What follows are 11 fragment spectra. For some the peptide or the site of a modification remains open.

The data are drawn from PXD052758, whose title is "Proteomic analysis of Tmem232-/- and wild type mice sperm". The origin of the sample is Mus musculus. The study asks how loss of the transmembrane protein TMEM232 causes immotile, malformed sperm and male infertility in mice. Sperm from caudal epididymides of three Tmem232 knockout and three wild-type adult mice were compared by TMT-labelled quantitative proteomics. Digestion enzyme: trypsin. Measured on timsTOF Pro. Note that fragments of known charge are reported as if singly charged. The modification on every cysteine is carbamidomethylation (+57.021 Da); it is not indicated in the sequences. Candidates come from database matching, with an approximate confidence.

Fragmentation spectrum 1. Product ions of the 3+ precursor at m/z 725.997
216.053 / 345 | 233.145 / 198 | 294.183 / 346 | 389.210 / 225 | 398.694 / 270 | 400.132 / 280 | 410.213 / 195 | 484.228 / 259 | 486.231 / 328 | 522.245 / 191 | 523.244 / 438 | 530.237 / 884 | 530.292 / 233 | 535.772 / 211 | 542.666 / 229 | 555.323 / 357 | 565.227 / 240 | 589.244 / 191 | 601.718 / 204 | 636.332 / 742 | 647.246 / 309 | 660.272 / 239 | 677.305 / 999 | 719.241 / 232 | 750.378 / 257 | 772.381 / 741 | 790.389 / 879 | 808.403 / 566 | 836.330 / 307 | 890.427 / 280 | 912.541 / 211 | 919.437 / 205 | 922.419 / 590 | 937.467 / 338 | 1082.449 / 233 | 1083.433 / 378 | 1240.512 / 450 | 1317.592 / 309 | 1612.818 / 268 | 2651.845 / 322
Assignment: QCQIFLFTGCNGNLNN[+0.9840]FK - fair; or QCQIFLFTGCNGNLN[+0.9840]NFK - speculative
Identified fragments for the leading candidate: y2 at 294.18; b3-NH3 at 400.13; y4 at 523.24; b4 at 530.24; y5 at 636.33; b5-NH3 at 660.27; b5 at 677.31; y6 at 750.38; b6-H2O at 772.38; b6 at 790.39; b7-H2O at 919.44; b7 at 937.47

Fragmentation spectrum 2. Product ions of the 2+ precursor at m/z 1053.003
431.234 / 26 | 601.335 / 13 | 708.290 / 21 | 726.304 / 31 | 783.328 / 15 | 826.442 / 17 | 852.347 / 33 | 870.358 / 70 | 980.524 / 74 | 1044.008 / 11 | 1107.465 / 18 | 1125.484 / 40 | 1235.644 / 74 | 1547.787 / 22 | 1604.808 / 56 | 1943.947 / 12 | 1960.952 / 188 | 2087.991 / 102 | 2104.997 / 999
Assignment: GSP[+15.9949]GADGPAGSPGTPGPQGIAGQR - speculative
Identified fragments: y4 at 431.23; y6 at 601.34; b9-H2O at 708.29; b9 at 726.30; b10 at 783.33; y8 at 826.44; b11-H2O at 852.35; b11 at 870.36; y10 at 980.52; precursor-H2O²⁺ at 1044.01; b14-H2O at 1107.47; b14 at 1125.48; y13 at 1235.64; y17 at 1547.79; y18 at 1604.81; y22 at 1960.95; precursor at 2105.00

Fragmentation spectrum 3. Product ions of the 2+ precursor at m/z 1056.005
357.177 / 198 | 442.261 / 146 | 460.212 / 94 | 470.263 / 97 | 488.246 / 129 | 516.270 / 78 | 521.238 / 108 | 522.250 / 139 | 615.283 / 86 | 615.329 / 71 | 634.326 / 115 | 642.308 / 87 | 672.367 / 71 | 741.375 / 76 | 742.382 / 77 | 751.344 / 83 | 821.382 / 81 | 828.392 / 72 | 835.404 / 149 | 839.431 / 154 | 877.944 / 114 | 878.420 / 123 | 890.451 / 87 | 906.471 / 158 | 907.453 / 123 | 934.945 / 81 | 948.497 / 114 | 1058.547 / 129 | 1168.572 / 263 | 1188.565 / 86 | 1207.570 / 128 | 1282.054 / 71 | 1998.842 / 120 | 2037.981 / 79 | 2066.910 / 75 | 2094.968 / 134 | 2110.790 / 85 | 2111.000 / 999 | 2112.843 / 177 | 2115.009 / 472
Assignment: LENIN[+0.9840]GVSDGYLNSLCSVR - good
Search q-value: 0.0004
Identified fragments: b3 at 357.18; b4 at 470.26; y5 at 634.33; b6 at 642.31; b7 at 741.38; y15²⁺ at 821.38; y7 at 835.40; y17²⁺ at 934.95; y8 at 948.50; y10 at 1168.57; precursor at 2111.00

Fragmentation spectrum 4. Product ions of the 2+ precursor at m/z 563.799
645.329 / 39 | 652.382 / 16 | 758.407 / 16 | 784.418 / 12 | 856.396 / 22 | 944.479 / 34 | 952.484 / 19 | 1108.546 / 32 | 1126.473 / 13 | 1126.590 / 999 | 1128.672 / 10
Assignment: [+26.0157]-RGEIGLQGDR - speculative
Identified fragments: y6 at 645.33; b6 at 652.38; y7 at 758.41; y9 at 944.48; b9 at 952.48; precursor at 1126.59

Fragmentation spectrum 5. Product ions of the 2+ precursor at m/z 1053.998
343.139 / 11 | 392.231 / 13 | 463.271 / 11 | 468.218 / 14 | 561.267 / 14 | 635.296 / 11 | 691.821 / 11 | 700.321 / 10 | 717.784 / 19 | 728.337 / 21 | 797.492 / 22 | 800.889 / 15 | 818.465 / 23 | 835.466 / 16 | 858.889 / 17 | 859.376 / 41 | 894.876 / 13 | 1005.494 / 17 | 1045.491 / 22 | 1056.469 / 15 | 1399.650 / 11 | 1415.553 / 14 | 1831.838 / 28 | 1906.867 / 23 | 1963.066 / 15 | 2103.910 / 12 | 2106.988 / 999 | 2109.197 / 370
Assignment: VTCISFPTTEDCIVAIMK plus a sodium ion in place of a proton (+21.982 Da), site not determined - tentative
Identified fragments: b3-H2O at 343.14; b5 at 561.27; y12-NH3²⁺ at 691.82; y12²⁺ at 700.32; precursor-NH3²⁺ at 1045.49; y12 at 1399.65; b12-H2O at 1415.55; y16 at 1906.87; precursor at 2106.99

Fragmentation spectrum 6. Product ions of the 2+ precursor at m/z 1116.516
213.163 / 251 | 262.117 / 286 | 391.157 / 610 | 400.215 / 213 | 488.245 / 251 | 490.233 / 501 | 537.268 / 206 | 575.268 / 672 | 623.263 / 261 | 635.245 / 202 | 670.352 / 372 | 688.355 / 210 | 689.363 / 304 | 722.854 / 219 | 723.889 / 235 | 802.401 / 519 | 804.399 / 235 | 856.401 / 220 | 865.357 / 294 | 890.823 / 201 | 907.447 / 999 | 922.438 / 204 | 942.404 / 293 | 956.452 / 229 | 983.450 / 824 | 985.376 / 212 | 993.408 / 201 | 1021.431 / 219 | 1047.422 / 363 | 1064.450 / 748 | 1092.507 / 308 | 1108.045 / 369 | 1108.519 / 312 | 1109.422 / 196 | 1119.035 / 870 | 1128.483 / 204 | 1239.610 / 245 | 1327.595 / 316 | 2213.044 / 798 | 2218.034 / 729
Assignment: FNEVSCQQAAIQAYEDMVK with an M+1 precursor - fair
Identified fragments: b2 at 262.12; b3 at 391.16; b4 at 490.23; b7 at 865.36; y8 at 983.45; b8 at 993.41; b9-NH3 at 1047.42; b9 at 1064.45

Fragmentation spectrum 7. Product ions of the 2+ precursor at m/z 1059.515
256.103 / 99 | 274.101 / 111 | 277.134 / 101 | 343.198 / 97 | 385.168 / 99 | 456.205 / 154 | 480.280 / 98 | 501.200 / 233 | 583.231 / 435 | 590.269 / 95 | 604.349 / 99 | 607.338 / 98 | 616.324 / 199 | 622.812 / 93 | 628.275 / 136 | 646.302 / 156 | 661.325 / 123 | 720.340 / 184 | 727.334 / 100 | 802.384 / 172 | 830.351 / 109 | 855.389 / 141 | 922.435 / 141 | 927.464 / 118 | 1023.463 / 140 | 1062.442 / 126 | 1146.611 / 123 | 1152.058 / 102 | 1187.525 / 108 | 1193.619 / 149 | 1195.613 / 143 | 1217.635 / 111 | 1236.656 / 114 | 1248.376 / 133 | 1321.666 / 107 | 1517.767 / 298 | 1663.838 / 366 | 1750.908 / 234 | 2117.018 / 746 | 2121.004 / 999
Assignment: SPAEDKPEAPLVSTLQSEGY - speculative
Identified fragments: internal SEG at 274.10; internal TLQ at 343.20; b4 at 385.17; y5 at 583.23; internal PEAPLV at 607.34; b13²⁺ at 661.33; y11 at 1193.62; b13 at 1321.67; b15-H2O at 1517.77; b16 at 1663.84; b17 at 1750.91

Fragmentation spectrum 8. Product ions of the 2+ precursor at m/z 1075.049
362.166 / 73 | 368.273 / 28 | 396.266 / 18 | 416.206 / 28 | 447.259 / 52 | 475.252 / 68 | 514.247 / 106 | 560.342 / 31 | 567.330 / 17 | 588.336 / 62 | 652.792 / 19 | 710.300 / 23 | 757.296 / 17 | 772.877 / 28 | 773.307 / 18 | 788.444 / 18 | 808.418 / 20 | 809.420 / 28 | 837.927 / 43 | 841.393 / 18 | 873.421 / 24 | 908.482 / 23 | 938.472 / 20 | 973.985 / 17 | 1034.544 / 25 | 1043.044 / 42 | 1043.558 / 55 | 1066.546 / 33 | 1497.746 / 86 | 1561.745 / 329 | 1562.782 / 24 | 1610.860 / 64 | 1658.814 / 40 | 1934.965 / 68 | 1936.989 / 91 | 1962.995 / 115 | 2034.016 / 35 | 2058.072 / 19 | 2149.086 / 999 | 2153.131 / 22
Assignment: VDFILPMNFHM[+15.9949]TGELLQK - tentative; or VDFILPM[+15.9949]NFHMTGELLQK - speculative
Identified fragments for the leading candidate: b3 at 362.17; a4 at 447.26; b4 at 475.25; a5 at 560.34; b5 at 588.34; y13-NH3²⁺ at 772.88; y7 at 788.44; y14²⁺ at 837.93; precursor-CH4SO²⁺ at 1043.04; precursor-NH3²⁺ at 1066.55; y13-CH4SO at 1497.75; y13 at 1561.75; y16 at 1934.97

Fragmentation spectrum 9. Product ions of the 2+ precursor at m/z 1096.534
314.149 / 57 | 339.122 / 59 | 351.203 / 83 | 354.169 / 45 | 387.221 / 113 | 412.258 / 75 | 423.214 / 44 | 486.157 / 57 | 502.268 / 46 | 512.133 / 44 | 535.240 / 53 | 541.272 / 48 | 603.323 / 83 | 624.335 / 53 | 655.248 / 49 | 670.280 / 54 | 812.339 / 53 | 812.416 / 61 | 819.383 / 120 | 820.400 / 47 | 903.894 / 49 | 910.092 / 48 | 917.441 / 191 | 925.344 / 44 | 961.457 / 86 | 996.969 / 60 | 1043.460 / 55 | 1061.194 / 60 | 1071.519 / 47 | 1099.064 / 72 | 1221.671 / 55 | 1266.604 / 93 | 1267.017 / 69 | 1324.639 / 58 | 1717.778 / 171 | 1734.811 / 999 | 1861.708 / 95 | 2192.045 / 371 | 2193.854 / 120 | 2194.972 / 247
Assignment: SLASVPQQ[+0.9840]NGFSGVSETAGAQR - speculative; or SLASVPQQN[+0.9840]GFSGVSETAGAQR - speculative; or SLASVPQ[+0.9840]QNGFSGVSETAGAQR - speculative
Identified fragments for the leading candidate: y5 at 502.27; y6 at 603.32; b8 at 812.42; y8 at 819.38; y18²⁺ at 917.44; y13 at 1266.60; y17-NH3 at 1717.78; y17 at 1734.81

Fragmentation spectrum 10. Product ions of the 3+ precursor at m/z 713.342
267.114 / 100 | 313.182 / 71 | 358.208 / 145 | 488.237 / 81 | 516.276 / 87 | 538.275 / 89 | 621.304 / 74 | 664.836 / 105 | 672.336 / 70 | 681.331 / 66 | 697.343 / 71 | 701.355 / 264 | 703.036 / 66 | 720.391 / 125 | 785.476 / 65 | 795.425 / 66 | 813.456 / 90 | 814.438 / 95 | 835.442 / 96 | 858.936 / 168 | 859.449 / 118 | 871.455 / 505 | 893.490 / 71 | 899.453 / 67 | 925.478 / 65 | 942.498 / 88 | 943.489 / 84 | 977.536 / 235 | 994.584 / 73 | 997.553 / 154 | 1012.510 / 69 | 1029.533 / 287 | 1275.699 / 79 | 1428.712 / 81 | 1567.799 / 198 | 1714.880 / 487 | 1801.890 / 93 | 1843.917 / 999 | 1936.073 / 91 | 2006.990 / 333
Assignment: MYEFEYRPSFVSAMRPK - speculative
Identified fragments: a2 at 267.11; y6-NH3 at 672.34; y11 at 1275.70; y13 at 1567.80; y14 at 1714.88; y15 at 1843.92; y16 at 2006.99

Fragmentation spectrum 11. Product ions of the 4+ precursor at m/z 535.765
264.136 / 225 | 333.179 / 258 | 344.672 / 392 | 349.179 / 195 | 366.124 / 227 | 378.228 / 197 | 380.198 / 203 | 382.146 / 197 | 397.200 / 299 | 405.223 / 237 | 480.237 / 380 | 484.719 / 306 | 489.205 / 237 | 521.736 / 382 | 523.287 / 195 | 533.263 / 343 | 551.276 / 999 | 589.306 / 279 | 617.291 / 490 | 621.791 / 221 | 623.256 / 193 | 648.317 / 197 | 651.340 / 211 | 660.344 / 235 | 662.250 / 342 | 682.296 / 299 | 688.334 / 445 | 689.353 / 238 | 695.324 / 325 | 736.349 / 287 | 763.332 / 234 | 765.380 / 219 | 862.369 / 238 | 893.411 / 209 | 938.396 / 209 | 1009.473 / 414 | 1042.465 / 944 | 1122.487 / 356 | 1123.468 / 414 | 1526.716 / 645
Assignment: PGELPGHLPSLYDFHFDAK - good
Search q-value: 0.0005
Identified fragments: y3 at 333.18; b7²⁺ at 344.67; b4 at 397.20; internal LPGH at 405.22; y4 at 480.24; y8²⁺ at 521.74; a6 at 523.29; b6-H2O at 533.26; b6 at 551.28; internal PGHLPS at 589.31; y5 at 617.29; y10²⁺ at 621.79; a7 at 660.34; b7 at 688.33; y7-NH3 at 862.37; y8 at 1042.47